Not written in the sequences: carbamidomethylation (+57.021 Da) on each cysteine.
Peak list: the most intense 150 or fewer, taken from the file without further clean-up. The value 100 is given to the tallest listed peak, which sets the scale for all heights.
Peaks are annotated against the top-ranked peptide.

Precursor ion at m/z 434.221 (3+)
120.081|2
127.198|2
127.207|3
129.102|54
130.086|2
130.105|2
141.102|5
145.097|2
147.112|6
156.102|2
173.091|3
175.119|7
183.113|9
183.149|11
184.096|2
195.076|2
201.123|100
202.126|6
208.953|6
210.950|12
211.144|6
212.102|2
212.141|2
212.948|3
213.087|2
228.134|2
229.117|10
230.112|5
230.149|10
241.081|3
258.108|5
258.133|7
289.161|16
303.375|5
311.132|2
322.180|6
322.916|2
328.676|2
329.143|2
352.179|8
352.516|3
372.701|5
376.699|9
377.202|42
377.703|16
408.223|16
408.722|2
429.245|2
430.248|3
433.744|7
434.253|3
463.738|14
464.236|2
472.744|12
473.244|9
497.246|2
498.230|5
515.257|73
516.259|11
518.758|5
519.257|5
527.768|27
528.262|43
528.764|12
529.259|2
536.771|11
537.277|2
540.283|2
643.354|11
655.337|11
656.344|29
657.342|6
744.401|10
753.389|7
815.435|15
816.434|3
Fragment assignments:
* 175.119 = y1 +R
* 289.161 = y2 +N
* 515.257 = y4 +PE
* 258.133 = y4(2+)
* 643.354 = y5 +K
* 322.180 = y5(2+)
* 744.401 = y6 +T
* 372.701 = y6(2+)
* 815.435 = y7 +A
* 408.223 = y7(2+)
* 472.744 = y8(2+) +E
* 536.771 = y9(2+) +Q
* 229.117 = b2 +DL
* 497.246 = y4-18
* 498.230 = y4-17
* 463.738 = y8-18(2+)
* 527.768 = y9-18(2+)
* 528.262 = y9-17(2+)
* 201.123 = a2
* 145.097 = internal-AT-28
* 173.091 = internal-AT
* 212.141 = internal-TK-18
* 230.112 = internal-QE-28
* 230.149 = internal-TK
* 258.108 = internal-QE
* 329.143 = internal-QEA
* 202.126 = a2 M+1
* 408.722 = y7(2+) M+1
* 464.236 = y8-18(2+) M+1
* 473.244 = y8(2+) M+1
* 516.259 = y4 M+1
* 528.764 = y9-17(2+) M+1
* 537.277 = y9(2+) M+1
* 816.434 = y7 M+1
ID: DLQEATKPENR, 0.99
PTMs: none; Chemical formula: C53H89N17O21; Share of listed intensity explained: 60%; Backbone bonds with an ion: 8 of 10; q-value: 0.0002; Observed mass: 1299.641 Da; Order not fixed by the main ion series: D1-L2, P8-E9

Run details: Proteolysis was carried out with trypsin. The technique used to fragment the peptides was HCD.